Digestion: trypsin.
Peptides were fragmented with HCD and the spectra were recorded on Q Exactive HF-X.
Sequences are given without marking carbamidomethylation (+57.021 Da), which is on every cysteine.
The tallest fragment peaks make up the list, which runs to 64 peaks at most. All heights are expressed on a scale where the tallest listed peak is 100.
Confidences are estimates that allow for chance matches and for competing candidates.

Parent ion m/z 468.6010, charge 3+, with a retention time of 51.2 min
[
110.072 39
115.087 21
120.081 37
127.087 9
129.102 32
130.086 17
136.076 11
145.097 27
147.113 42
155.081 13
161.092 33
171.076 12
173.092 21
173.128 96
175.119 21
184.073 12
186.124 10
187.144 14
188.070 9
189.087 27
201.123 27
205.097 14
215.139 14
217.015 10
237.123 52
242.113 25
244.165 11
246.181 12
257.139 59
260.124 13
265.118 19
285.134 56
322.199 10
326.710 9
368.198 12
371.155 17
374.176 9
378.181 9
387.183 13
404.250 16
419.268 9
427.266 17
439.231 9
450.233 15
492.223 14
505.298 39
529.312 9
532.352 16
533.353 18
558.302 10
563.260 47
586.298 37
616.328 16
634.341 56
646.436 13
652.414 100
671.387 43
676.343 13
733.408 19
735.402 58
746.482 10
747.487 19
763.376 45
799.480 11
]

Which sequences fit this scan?
IK[+114.0429]APFVETSAVK
P(correct): 0.99

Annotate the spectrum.
y6 634.341 | b5 671.387 | y1 147.113 | y5 505.298 | imm. F 120.081 | y1-H2O 129.102 | internal TSA-H2O 242.113 | y7 733.408 | b3 427.266 | y1-NH3 130.086 | y4 404.250 | y6-H2O 616.328 | internal TSA 260.124 | y2 246.181 | internal K[+114.0429]APF 558.302

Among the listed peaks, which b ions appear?
b3 and b5.

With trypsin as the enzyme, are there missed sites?
Zero.